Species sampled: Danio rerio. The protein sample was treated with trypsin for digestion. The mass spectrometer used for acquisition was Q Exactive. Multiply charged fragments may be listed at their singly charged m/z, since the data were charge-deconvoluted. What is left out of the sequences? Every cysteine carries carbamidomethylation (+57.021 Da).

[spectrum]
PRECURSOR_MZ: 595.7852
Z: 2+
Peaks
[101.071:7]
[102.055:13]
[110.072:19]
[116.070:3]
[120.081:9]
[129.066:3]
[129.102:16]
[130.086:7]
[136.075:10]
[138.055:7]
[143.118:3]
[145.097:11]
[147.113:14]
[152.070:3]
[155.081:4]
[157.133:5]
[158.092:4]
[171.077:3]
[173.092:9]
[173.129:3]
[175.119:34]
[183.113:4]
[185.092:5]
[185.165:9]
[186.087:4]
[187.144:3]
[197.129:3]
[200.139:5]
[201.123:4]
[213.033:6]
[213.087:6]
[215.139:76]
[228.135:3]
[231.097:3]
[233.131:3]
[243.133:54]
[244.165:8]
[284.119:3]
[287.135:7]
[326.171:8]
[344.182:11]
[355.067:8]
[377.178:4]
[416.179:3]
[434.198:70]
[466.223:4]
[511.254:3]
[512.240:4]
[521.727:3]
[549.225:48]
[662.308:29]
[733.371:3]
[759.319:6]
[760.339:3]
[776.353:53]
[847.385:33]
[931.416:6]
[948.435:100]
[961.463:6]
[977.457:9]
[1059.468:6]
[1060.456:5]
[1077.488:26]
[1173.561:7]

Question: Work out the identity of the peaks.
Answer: 175.12 y1, 377.18 y3, 434.20 y4, 549.23 y5, 662.31 y6, 776.35 y7, 847.39 y8, 948.44 y9, 1077.49 y10, 243.13 b2, 344.18 b3, 158.09 y1-17, 759.32 y7-17, 931.42 y9-17, 1059.47 y10-18, 1060.46 y10-17, 326.17 b3-18, 511.25 b5-18, 512.24 b5-17, 215.14 a2, 145.10 int. TA-28, 155.08 int. TA-18, 173.09 int. TA, 186.09 int. AN, 200.14 int. NL-28, 213.09 int. ET-18, 228.14 int. NL, 231.10 int. ET, 287.14 int. TAN, 416.18 int. ETAN, 102.06 Imm-E

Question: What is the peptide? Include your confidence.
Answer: IETANLDGSDR
Probability correct: 0.99

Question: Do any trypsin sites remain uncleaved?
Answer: No missed sites.

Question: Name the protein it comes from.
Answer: Nidogen-2 isoform X1 (nid2a, A0A8M2BH70), residues 1644 to 1654.

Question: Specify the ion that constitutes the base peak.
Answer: m/z 948.435 is labelled y9, which refers to the last 9 residues (TANLDGSDR), charge 1+.

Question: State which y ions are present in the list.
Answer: y1, y3, y4, y5, y6, y7, y8, y9 and y10.